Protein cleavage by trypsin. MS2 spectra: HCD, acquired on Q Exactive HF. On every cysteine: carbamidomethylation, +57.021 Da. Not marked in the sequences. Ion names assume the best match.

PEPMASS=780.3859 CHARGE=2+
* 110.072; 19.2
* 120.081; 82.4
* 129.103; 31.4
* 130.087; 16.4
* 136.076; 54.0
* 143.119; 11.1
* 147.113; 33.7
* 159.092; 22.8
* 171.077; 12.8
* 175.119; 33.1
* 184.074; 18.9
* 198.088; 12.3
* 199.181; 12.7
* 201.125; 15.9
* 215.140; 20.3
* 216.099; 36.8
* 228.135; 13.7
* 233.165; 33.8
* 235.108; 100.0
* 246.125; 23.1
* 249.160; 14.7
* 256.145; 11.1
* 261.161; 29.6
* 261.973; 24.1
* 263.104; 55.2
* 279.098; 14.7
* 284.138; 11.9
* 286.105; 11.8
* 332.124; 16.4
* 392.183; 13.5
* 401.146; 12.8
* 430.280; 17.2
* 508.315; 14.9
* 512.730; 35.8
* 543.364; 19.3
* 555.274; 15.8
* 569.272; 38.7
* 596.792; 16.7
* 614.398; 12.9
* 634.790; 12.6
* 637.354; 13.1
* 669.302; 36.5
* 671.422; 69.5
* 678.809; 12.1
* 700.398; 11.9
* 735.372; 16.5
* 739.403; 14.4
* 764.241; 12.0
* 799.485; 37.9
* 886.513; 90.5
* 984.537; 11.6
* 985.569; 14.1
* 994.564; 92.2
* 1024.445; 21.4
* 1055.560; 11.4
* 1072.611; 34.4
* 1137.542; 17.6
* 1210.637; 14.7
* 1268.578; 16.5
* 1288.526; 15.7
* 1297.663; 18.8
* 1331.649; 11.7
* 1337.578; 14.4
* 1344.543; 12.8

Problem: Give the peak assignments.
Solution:
120.081  imm(F)
129.103  y1-H2O
130.087  y1-NH3
147.113  y1
235.108  a2
263.104  b2
332.124  b3-H2O
508.315  y4
637.354  y5
735.372  internal-PFLETF
994.564  y8
1210.637  y10
1297.663  y11

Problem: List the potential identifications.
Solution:
1. DFSSEPFLETFLK (99%)

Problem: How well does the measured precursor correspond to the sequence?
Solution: By calculation the m/z is 780.3850, which means an error of +1.1 ppm.

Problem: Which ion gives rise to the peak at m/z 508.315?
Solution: That peak, m/z 508.315, is y4: the last 4 residues (TFLK), charge 1+.

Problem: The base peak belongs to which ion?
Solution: The signal at m/z 235.108 is annotated a2: the first 2 residues (DF), charge 1+, minus CO.

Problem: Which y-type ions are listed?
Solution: y1, y4, y5, y8, y10 and y11.